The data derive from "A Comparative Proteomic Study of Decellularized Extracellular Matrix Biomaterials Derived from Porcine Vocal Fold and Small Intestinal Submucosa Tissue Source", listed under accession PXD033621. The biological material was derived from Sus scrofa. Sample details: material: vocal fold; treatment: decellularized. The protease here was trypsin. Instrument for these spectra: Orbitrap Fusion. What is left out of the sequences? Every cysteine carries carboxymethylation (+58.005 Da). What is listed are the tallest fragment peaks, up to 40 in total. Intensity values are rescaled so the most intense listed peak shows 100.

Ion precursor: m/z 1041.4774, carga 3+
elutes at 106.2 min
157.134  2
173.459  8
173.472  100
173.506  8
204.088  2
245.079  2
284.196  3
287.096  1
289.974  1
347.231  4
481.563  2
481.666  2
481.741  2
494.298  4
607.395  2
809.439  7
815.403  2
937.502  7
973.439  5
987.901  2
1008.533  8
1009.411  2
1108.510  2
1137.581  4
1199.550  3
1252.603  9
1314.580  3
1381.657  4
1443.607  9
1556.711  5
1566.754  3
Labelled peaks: [(347.231, "y3 +SIK"), (494.298, "y4 +F"), (809.439, "y7 +SDI"), (937.502, "y8 +Q"), (1008.533, "y9 +A"), (1137.581, "y10 +E"), (1252.603, "y11 +D"), (1381.657, "y12 +E"), (1566.754, "y14 +GQ"), (284.196, "b3 +ALV"), (973.439, "b8"), (1199.550, "b10 +PE"), (1314.580, "b11 +D"), (1443.607, "b12 +E"), (1556.711, "b13 +I"), (157.134, "a2")]
Best hit: ALVLDCHYPEDEIGQEDEAQSDIFSIK - 0.99
Modified residues: only the fixed ones | Elemental formula: C135H204N32O51S | Theoretical neutral mass: 3121.4074 Da | Cleavages seen: 14 of 26 | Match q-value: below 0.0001 | Observed mass: 3121.410 Da | Residues the ladder does not order: A1-V3, L4-Y8, P9-E10, G14-Q15, S21-I23, S25-K27